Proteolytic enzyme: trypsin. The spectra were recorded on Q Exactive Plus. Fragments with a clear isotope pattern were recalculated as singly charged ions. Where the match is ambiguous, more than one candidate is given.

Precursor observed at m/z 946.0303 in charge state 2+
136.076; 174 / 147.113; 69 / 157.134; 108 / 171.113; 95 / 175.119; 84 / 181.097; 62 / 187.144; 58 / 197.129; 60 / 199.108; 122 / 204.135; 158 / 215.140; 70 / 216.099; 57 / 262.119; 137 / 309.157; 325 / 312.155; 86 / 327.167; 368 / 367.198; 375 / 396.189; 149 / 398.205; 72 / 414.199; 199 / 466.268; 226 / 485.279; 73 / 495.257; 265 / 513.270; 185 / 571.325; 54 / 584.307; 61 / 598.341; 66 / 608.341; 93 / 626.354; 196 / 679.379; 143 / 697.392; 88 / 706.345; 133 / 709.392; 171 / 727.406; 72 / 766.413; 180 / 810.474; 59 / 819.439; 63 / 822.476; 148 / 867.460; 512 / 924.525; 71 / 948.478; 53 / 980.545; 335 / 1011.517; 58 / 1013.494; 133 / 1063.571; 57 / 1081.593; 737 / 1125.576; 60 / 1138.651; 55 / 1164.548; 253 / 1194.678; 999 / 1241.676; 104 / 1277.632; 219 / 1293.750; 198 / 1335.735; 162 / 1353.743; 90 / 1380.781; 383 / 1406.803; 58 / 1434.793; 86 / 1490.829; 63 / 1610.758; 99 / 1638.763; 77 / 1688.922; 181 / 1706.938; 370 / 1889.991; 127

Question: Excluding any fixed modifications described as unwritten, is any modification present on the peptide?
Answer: Modifications to report: none.

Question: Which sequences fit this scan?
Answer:
- AIPTQSVLTITSNVVYGK: secure

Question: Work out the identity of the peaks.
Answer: 147.113 = y1, 204.135 = y2, 367.198 = y3, 466.268 = y4, 679.379 = y6, 766.413 = y7, 867.460 = y8, 980.545 = y9, 1081.593 = y10, 1194.678 = y11, 1293.750 = y12, 1380.781 = y13, 1706.938 = y16, 697.392 = b7, 810.474 = b8, 1490.829 = y14-H2O, 1688.922 = y16-H2O, 157.134 = a2, 171.113 = internal PT-CO, 181.097 = internal PT-H2O, 187.144 = internal LT-CO, 197.129 = internal LT-H2O, 199.108 = internal PT, 215.140 = internal LT, 216.099 = internal QS, 309.157 = internal PTQ-H2O, 327.167 = internal PTQ, 414.199 = internal PTQS, 513.270 = internal PTQSV, 626.354 = internal PTQSVL, 136.076 = imm Y